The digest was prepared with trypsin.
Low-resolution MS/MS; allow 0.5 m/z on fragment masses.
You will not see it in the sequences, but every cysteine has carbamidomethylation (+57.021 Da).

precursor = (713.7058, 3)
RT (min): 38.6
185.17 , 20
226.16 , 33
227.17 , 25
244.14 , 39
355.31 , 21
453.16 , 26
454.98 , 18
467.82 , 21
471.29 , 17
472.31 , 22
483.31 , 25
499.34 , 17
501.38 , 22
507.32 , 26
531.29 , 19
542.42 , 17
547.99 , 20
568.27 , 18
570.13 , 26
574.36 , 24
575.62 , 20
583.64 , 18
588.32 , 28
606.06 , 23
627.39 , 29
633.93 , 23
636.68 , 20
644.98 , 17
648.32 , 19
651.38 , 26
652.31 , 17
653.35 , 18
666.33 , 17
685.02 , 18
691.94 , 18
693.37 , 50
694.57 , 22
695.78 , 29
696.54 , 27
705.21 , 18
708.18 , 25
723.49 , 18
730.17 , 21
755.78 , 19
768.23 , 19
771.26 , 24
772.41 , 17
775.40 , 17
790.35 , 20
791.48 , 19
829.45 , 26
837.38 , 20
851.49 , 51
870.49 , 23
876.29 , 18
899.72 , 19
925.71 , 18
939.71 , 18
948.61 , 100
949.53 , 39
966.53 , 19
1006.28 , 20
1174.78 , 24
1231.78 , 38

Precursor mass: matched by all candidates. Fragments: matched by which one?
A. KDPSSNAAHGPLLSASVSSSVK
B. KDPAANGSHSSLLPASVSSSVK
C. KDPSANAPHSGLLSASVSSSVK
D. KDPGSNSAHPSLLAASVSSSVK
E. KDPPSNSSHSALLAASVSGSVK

KDPSSNAAHGPLLSASVSSSVK, option A.

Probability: 99%
Ion assignments: 226.16 = b2-H2O; 244.14 = b2; 454.98 = b9²⁺; 507.32 = y5; 644.98 = b13²⁺; 685.02 = y14²⁺; 693.37 = y7; 771.26 = b8; 851.49 = y9; 948.61 = y20²⁺; 1006.28 = y21²⁺; 1174.78 = y12; 1231.78 = y13